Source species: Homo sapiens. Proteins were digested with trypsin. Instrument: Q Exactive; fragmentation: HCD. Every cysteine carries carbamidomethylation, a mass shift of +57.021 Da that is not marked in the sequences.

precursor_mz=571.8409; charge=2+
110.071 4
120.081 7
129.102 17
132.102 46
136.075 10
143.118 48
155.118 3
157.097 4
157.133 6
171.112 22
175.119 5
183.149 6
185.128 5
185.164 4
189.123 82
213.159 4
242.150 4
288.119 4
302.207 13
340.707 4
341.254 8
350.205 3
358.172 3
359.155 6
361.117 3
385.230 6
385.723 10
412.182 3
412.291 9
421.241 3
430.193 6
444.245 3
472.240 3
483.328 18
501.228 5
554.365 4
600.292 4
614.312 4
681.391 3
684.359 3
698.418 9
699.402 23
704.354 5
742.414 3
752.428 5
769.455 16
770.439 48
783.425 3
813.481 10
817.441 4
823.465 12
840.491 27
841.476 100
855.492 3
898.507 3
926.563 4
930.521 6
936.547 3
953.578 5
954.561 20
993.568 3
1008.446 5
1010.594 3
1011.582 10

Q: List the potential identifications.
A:
- KLVAASQ(deam)AALGL (confidence 98%)

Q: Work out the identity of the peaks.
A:
* 132.102 = y1
* 157.133 = int AL-CO
* 171.112 = y2-H2O
* 185.128 = int AL
* 185.164 = int LV-CO
* 189.123 = y2
* 213.159 = int LV
* 242.150 = int VAA
* 288.119 = int ASQ(deam)
* 302.207 = y3
* 341.254 = b3
* 350.205 = b7++
* 359.155 = int AASQ(deam)
* 385.723 = b8++
* 412.291 = b4
* 421.241 = b9++
* 483.328 = b5
* 681.391 = b7-H2O
* 699.402 = b7
* 752.428 = b8-H2O
* 770.439 = b8
* 813.481 = a9
* 823.465 = b9-H2O
* 841.476 = b9
* 926.563 = a10
* 936.547 = b10-H2O
* 954.561 = b10
* 993.568 = b11-H2O
* 1011.582 = b11

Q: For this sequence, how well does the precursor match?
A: Theoretical m/z = 571.8426, thus error = -3.0 ppm.

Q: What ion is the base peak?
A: The peak at m/z 841.476 is assigned to b9, which represents the first 9 residues (KLVAASQAA), charge 1+.

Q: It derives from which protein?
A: Albumin (ALB, P02768), residues 598 to 609.